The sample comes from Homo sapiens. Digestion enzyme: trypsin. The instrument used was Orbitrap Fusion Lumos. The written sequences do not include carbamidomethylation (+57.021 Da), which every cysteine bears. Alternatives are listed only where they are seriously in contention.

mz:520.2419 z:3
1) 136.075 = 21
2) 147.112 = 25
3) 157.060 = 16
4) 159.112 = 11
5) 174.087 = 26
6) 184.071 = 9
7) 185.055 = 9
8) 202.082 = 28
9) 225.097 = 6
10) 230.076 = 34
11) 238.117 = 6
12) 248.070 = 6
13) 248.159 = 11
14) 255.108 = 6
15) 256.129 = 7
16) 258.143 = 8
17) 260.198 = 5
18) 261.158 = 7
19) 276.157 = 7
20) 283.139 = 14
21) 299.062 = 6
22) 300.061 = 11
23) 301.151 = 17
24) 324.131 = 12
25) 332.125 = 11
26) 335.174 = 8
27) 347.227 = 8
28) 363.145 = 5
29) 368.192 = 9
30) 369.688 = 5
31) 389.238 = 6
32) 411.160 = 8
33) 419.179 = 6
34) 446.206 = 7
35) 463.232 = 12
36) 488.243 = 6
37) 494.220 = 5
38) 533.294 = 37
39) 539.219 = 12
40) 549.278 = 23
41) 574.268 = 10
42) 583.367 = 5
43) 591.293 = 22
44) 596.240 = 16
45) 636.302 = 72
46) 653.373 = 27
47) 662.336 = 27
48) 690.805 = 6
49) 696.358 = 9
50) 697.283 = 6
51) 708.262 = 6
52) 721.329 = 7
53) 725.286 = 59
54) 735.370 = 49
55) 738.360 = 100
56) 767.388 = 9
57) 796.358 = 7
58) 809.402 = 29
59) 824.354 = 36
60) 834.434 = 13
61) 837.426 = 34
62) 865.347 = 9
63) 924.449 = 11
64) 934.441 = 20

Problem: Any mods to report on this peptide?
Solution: The answer is no.

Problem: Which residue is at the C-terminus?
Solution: K = lysine.

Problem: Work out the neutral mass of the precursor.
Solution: 1557.704 Da [(m/z − 1.00728) × 3].

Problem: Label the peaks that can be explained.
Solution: y1 (147.112); y2 (276.157); y3 (389.238); y4 (549.278); y5 (636.302); y6 (735.370); y6++ (368.192); y7 (834.434); b3 (324.131); b4 (411.160); b5 (539.219); b6 (596.240); b7 (725.286); b7++ (363.145); b8 (824.354); y2-H2O (258.143); b7-NH3 (708.262); a8 (796.358); internal VVSC (446.206)

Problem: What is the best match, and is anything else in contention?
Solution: {"DAHSQGEVVSCLEK": "99%"}
Apparently also in the isolation window: NSVFQQGMK [z=2] - b2 (202.082); b3 (301.151); y3 (335.174); y4 (463.232); y5 (591.293); y6 (738.360); y7 (837.426)